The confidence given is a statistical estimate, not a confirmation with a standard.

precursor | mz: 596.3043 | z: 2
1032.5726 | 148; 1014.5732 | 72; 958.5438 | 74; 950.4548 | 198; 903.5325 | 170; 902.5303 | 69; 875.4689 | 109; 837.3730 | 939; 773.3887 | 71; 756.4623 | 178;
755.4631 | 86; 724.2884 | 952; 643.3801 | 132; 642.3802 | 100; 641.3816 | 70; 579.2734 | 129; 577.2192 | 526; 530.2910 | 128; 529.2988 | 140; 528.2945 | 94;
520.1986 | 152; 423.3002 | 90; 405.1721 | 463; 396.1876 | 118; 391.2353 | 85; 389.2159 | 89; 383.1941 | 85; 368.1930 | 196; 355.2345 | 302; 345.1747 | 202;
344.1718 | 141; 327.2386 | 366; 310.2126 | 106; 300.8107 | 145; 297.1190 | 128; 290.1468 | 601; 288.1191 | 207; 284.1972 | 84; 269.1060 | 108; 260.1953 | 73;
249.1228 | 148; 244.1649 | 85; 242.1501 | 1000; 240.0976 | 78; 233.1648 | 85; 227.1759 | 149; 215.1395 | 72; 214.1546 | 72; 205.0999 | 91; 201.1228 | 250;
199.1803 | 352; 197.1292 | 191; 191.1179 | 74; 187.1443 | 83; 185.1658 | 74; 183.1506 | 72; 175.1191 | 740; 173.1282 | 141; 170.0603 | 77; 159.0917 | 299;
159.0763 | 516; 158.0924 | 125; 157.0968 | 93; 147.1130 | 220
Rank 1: AGLILFGN[+0.9840]DDR - 99%
Modified residues: deamidation on N8 | Share of listed intensity explained: 53% | Cleavages seen: 8 of 10 | Residues whose order the peaks leave open: A1-L3
Fragment ions:
175.1191	y(1) +R
290.1468	y(2) +D
405.1721	y(3) +D
520.1986	y(4) +N[+0.9840]
577.2192	y(5) +G
724.2884	y(6) +F
837.3730	y(7) +L
950.4548	y(8) +I
242.1501	b(3) +AGL
355.2345	b(4) +I
158.0924	y(1)-NH3
214.1546	a(3)
327.2386	a(4)
199.1803	internal-LI-CO
227.1759	internal-LI
284.1972	internal-GLI

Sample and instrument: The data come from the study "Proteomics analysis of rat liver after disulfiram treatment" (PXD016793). In terms of species, the sample is from Rattus norvegicus. The sample: strain: Sprague-Dawley; material: liver; treatment: disulfiram; dose: 100 mg/kg body weight; medium: standard diet; time: 12 weeks. Proteins were proteolysed with trypsin. Run on Q Exactive, fragmented with HCD.